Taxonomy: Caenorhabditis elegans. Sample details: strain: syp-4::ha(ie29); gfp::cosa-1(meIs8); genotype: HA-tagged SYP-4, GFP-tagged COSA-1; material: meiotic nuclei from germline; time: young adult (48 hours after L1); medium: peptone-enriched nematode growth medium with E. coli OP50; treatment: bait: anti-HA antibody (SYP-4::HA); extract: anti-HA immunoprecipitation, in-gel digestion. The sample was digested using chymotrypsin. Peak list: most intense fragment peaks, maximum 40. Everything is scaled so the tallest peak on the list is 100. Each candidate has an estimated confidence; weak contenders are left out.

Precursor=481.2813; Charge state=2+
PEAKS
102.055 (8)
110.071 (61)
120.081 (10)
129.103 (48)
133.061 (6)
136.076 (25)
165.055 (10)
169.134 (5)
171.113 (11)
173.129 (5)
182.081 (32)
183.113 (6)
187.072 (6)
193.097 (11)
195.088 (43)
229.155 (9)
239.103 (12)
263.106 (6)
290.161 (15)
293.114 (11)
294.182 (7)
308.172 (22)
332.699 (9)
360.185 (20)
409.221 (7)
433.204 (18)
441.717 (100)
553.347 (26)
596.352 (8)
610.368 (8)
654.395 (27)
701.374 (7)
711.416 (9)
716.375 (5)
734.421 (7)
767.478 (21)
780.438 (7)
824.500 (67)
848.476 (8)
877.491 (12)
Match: HGITPARPI
Chance of being right: 0.99
Other contenders: n/a
Mods: none | Calculated mass: 960.5505 Da | Precursor mass error: -2.5 ppm | Explained intensity: 42% | Bonds covered: 5 of 8 | Protein: Large ribosomal subunit protein eL34 (rpl-34, A3QMC5) | Residues: 52-60 | Taxon: Caenorhabditis elegans | Order not shown by the fragments: P5-R7, P8-I9
Fragment assignments:
y2 +PI	229.16
y5 +PAR	553.35
y6 +T	654.40
y7 +I	767.48
y8 +G	824.50
b2 +HG	195.09
b3 +I	308.17
b4 +T	409.22
b3-18	290.16
int GI	171.11
immonium H	110.07